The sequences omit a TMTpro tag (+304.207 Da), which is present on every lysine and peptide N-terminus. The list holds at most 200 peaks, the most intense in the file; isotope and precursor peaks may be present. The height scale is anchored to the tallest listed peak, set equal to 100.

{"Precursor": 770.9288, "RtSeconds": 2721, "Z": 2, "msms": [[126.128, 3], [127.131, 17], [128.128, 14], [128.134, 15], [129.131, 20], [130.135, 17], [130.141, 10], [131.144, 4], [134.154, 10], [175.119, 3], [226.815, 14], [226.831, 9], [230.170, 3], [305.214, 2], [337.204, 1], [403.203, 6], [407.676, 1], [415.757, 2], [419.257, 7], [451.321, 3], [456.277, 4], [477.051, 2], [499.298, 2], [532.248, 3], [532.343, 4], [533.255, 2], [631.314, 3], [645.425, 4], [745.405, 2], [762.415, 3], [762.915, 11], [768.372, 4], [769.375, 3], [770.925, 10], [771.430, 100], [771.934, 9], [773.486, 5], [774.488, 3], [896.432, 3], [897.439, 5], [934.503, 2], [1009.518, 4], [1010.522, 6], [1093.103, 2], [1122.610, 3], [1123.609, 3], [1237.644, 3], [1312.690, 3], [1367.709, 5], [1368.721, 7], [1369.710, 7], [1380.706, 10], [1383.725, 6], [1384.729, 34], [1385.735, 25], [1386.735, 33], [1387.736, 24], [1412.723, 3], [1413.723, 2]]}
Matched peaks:
  175.12 y1 +R
  403.20 y3 +NN
  532.25 y4 +E
  631.31 y5 +V
  768.37 y6 +H
  896.43 y7 +Q
  1009.52 y8 +I
  1122.61 y9 +I
  419.26 b1 +N
  532.34 b2 +I
  645.43 b3 +I
  773.49 b4 +Q
  762.42 precursor-NH3++
  770.93 precursor++
  305.21 whole tag
  126.13 reporter ion
  127.13 reporter ion
  128.13 reporter ion
  128.13 reporter ion
  129.13 reporter ion
  130.14 reporter ion
  130.14 reporter ion
  131.14 reporter ion
  134.15 reporter ion
  533.26 y4 M+1
  769.38 y6 M+1
  774.49 b4 M+1
  1123.61 y9 M+1
Interpretation: NIIQHVENNR (almost certain)
Elemental formula: C59[13C]7H110N20[15N]2O20
Theoretical neutral mass: 1539.8442 Da
Cleavages seen: 8 of 9
Residues the ladder does not order: none

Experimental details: Proteolysis was carried out with trypsin. Instrument = Orbitrap Fusion Lumos.